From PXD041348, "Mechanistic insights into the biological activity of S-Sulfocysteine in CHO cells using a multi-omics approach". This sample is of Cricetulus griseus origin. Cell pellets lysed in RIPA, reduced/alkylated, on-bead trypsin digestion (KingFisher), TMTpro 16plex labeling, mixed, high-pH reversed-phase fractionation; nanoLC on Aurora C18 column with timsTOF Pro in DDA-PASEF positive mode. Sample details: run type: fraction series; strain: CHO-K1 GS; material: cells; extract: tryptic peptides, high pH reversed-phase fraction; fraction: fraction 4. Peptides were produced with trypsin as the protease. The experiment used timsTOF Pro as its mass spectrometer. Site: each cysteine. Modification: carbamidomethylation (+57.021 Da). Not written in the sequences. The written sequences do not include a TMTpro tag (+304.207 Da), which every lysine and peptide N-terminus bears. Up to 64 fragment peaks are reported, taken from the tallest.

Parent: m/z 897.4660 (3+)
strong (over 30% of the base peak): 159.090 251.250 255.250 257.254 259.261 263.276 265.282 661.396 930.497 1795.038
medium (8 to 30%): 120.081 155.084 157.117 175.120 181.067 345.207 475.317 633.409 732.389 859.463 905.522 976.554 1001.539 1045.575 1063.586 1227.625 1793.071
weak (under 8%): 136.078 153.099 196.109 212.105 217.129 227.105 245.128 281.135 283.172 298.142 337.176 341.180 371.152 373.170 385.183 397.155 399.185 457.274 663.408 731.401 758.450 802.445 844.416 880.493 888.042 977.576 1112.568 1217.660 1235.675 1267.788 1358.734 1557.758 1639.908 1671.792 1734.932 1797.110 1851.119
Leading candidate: GLWPFASATGGGGPEAAGAEQSLVR
Match probability: 99%
Mods: only the fixed ones; Theoretical neutral mass: 2689.3785 Da; Share of listed intensity explained: 34%; Bond coverage: 14 of 24; Measured neutral mass: 2689.376 Da; Stretches of unproven order: G1-L2, A8-T9, P14-E15, E20-V24
Peaks accounted for: 175.120 [y1], 731.401 [y6], 802.445 [y7], 859.463 [y8], 930.497 [y9], 1001.539 [y10], 1227.625 [y12], 475.317 [b2], 661.396 [b3], 758.450 [b4], 905.522 [b5], 976.554 [b6], 1063.586 [b7], 1235.675 [b9], 457.274 [y4-NH3], 1112.568 [y11-H2O], 1045.575 [b7-H2O], 1217.660 [b9-H2O], 633.409 [a3], 120.081 [immonium F], 159.090 [immonium W]